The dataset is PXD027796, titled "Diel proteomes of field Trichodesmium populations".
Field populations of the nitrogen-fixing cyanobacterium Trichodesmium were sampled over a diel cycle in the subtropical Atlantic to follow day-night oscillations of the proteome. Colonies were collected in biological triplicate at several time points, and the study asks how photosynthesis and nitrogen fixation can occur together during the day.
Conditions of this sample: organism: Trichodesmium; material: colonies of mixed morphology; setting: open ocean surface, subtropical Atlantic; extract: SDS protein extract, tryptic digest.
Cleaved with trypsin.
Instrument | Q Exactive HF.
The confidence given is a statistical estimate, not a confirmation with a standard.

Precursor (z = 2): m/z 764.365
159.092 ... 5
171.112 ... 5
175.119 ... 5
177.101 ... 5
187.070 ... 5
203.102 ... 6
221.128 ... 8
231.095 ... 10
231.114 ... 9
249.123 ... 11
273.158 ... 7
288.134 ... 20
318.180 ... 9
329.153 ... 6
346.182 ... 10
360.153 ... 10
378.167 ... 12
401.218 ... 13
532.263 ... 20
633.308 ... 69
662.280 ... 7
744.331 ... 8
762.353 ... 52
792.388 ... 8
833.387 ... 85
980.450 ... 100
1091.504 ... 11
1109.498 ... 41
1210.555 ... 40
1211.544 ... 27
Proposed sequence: LGFTEFAETWNGR (confidence 0.99)
Theoretical neutral mass: 1526.7154 Da; Bonds covered: 10 of 12
Fragment annotation:
175.119  y1
346.182  y3
532.263  y4
633.308  y5
762.353  y6
833.387  y7
980.450  y8
1109.498  y9
1210.555  y10
171.112  b2
318.180  b3
329.153  y3-NH3
744.331  y6-H2O
401.218  b4-H2O
203.102  int. TE-CO
221.128  int. FT-CO
231.095  int. TE
231.114  int. FT-H2O
249.123  int. FT
288.134  int. TW
360.153  int. FTE-H2O
378.167  int. FTE
159.092  imm W